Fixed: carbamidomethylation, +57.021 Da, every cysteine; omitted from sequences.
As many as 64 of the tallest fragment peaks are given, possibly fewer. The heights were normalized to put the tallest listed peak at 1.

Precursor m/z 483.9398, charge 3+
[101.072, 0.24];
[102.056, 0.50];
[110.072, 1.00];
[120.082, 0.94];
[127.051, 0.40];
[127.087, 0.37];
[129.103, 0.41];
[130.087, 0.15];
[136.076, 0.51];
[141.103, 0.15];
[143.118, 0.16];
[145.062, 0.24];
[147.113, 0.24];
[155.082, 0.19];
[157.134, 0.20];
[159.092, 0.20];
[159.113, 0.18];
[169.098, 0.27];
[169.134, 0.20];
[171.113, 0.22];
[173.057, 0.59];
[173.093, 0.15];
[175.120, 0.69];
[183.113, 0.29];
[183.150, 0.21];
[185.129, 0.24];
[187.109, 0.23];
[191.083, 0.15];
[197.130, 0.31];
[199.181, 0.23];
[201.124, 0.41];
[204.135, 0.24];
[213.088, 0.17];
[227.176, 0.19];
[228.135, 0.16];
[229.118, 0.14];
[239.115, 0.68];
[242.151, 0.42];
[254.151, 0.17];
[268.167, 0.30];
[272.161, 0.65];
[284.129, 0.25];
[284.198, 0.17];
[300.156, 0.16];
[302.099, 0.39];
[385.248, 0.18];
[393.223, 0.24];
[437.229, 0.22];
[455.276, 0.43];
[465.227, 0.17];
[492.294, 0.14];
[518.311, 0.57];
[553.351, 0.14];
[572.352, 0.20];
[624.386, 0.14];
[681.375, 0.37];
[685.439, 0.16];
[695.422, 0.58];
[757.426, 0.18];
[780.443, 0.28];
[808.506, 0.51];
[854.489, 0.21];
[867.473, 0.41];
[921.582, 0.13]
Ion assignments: y1+ +K 147.113, y2+ +G 204.135, y5+ +HLV 553.351, y6+ +A 624.386, y7+ +A 695.422, y8+ +L 808.506, b2+ +GD 173.057, b3+ +E 302.099, y1-H2O+ 129.103, y1-NH3+ 130.087, y2-NH3+ 187.109, a2+ 145.062, internal VGA 228.135, internal GAL 242.151, internal LAAH 393.223, immonium E 102.056, immonium H 110.072
Best hit: GDEVGALLAAHLVGK - 0.99
Calculated monoisotopic mass: 1448.7987 Da
Mass error: -0.8 ppm
Backbone bonds with an ion: 8 of 14
Source protein: Phosphomannomutase (SRIMR7_14780, A0ABY3Z1I0)
Organism: Streptomyces rimosus

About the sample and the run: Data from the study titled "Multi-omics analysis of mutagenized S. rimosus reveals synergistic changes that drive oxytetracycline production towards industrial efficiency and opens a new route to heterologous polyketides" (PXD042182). Sample organism: Streptomyces rimosus subsp. rimosus. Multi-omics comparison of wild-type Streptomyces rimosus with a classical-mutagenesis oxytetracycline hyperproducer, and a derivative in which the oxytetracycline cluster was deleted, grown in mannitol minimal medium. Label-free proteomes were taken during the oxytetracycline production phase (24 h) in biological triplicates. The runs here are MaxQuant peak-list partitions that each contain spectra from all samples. Proteolysis was carried out with trypsin. Data acquired on Q Exactive HF. Fragment m/z values are singly charged equivalents where a charge could be assigned, and as recorded otherwise.